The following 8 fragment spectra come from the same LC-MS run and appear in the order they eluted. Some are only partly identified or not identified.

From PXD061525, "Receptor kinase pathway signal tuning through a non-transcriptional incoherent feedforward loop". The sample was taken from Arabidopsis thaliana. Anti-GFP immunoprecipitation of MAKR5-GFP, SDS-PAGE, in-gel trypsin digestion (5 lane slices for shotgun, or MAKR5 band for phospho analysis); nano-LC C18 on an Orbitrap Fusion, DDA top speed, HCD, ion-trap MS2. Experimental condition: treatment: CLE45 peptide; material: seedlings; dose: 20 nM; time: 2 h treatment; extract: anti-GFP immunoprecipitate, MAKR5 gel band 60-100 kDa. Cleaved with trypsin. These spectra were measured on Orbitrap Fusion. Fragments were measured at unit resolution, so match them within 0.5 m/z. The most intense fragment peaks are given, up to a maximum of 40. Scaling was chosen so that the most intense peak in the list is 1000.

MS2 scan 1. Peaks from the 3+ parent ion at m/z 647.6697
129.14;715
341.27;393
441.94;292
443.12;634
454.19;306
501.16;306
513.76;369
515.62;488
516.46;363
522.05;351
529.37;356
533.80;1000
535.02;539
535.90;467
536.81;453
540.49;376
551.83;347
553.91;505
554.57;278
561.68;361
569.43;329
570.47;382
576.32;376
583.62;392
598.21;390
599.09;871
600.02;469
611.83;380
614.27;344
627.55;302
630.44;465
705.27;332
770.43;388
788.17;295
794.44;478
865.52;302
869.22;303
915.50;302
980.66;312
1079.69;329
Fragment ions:
| m/z | ion |
|---|---|
| 129.14 | y1-H2O |
| 513.76 | b9++ |
| 599.09 | b16+++ |
| 614.27 | y16+++ |
| 705.27 | y6 |
| 770.43 | b7 |
| 915.50 | y8 |
Sequence: TSDTEHVKKPITNDEVK (90%)
Precursor error: +1.1 ppm

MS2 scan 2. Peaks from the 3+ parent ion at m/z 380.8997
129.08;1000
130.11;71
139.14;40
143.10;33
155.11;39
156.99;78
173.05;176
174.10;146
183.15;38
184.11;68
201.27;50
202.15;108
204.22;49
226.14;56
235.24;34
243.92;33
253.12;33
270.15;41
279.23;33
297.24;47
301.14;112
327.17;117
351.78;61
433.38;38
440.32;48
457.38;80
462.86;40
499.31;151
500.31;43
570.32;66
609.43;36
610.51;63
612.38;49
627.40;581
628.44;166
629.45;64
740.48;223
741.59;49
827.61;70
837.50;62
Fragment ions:
| m/z | ion |
|---|---|
| 129.08 | y1-H2O |
| 183.15 | b2-NH3 |
| 201.27 | b4++ |
| 204.22 | y2 |
| 297.24 | b3-NH3 |
| 301.14 | y3 |
| 440.32 | y4-NH3 |
| 457.38 | y4 |
| 570.32 | y5 |
| 627.40 | y6 |
| 628.44 | y6 isotope |
| 740.48 | y7 |
| 741.59 | y7 isotope |
| 827.61 | y8 |
Sequence: AKNSIGIRPGK (99%)
Precursor error: -0.2 ppm

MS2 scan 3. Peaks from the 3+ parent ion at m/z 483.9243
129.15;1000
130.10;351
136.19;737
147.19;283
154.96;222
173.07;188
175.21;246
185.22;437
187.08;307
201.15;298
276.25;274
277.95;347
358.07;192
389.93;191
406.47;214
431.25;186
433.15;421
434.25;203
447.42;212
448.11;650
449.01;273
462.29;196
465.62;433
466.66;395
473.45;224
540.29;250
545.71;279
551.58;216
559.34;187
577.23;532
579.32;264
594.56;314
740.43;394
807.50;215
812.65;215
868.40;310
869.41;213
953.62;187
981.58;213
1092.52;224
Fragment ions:
| m/z | ion |
|---|---|
| 129.15 | y1-H2O |
| 136.19 | imm Y |
| 147.19 | y1 |
| 185.22 | a2 |
| 276.25 | y2 |
| 406.47 | y7++ |
| 462.29 | y4 |
| 559.34 | y5-H2O |
| 577.23 | y5 |
| 740.43 | y6 |
| 868.40 | y8 |
| 869.41 | y8 isotope |
| 981.58 | y9 |
| 1092.52 | y10-NH3 |
Sequence: VLKQIGAYDDAEK (99%)
Precursor error: -0.0 ppm

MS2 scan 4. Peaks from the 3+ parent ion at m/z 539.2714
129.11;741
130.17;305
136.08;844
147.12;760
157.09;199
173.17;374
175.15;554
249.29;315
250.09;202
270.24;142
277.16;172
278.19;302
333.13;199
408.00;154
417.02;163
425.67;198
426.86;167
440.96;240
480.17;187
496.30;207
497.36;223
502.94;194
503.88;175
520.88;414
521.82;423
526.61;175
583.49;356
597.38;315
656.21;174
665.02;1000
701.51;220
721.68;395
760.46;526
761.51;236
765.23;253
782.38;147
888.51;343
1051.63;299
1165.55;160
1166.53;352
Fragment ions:
| m/z | ion |
|---|---|
| 129.11 | y1-H2O |
| 136.08 | imm Y |
| 147.12 | y1 |
| 157.09 | b2-H2O |
| 175.15 | b2 |
| 270.24 | b3-H2O |
| 333.13 | y3 |
| 496.30 | y4 |
| 526.61 | y8++ |
| 583.49 | y9++ |
| 597.38 | y5 |
| 665.02 | y10++ |
| 721.68 | y11++ |
| 760.46 | y6 |
| 761.51 | y6 isotope |
| 765.23 | y12++ |
| 888.51 | y7 |
| 1051.63 | y8 |
| 1165.55 | y9 |
Sequence: SSLYNYKYTYSVK (99%)
Precursor error: -0.4 ppm

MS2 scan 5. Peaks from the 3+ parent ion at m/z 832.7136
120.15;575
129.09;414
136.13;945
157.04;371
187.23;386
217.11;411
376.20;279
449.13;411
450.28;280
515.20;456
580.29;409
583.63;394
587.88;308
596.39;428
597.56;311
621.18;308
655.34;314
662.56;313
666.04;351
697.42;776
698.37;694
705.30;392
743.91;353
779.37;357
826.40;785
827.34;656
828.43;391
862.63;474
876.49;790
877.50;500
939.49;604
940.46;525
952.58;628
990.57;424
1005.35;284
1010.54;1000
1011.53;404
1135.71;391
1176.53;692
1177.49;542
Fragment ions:
| m/z | ion |
|---|---|
| 120.15 | imm F |
| 129.09 | y1-H2O |
| 136.13 | imm Y |
| 449.13 | y5 |
| 596.39 | y6 |
| 662.56 | b12++ |
| 697.42 | y7 |
| 743.91 | b13++ |
| 779.37 | b14++ |
| 826.40 | y8 |
| 939.49 | y9 |
| 990.57 | b9 |
| 1010.54 | y10 |
| 1011.53 | y10 isotope |
| 1176.53 | b11 |
| 1177.49 | b11 isotope |
Sequence: GGEQTKMEEGEFYAIETFGSTGK (90%)
Precursor error: +1.1 ppm; Protein: Methionine aminopeptidase 2B (MAP2B, Q56Y85)

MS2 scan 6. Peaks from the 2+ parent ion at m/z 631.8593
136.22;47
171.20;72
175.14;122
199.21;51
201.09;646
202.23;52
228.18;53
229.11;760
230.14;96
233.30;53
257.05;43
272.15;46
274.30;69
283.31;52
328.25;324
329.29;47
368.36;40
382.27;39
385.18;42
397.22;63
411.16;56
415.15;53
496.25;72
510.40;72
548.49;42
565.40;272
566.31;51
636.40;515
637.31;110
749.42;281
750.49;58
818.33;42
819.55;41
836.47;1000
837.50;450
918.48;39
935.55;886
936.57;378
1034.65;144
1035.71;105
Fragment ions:
| m/z | ion |
|---|---|
| 136.22 | imm Y |
| 175.14 | y1 |
| 201.09 | a2 |
| 229.11 | b2 |
| 328.25 | b3 |
| 836.47 | y7 |
| 837.50 | y7 isotope |
| 918.48 | y8-NH3 |
| 935.55 | y8 |
| 936.57 | y8 isotope |
| 1034.65 | y9 |
| 1035.71 | y9 isotope |
Sequence: LDVVAYNTVIR (90%)
Precursor error: +0.8 ppm

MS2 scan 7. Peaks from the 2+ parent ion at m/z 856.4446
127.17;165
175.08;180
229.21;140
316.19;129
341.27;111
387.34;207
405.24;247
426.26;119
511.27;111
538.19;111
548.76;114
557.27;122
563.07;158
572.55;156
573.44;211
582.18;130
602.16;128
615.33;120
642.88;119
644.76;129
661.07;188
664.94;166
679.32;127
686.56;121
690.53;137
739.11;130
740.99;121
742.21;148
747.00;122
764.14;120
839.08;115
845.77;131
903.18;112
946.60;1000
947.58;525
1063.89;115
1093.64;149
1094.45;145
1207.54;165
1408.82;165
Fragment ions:
| m/z | ion |
|---|---|
| 175.08 | a2 or y1 |
| 387.34 | y3 |
| 573.44 | y5 |
| 602.16 | b6-NH3 |
| 686.56 | y6 |
| 946.60 | y8 |
| 947.58 | y8 isotope |
| 1093.64 | y9 |
| 1408.82 | y12 |
Sequence: AMTSNNFPYISVVLR (99%)
Precursor error: -1.0 ppm; Protein: Small ribosomal subunit protein mS81 (rPPR8) (At5g15980, Q8LPF1)

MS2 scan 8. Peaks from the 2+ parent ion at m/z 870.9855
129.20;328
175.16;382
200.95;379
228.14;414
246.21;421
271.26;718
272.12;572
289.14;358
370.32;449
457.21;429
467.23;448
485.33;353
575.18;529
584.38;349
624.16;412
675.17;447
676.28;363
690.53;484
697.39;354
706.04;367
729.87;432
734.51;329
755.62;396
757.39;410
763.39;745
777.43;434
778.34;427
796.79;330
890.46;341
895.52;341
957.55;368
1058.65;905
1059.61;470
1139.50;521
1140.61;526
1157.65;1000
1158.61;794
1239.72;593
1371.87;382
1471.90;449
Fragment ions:
| m/z | ion |
|---|---|
| 175.16 | y1 |
| 271.26 | b3 |
| 289.14 | y3 |
| 370.32 | b4 |
| 575.18 | y6 |
| 584.38 | b6 |
| 957.55 | y10 |
| 1058.65 | y11 |
| 1059.61 | y11 isotope |
| 1157.65 | y12 |
| 1158.61 | y12 isotope |
| 1371.87 | y14 |
Sequence: NGVVTLVTGLVIGNDGGR (45%) or NGVVTLVTGLVLGNDGGR (45%)
Mass alone cannot separate the I and L versions.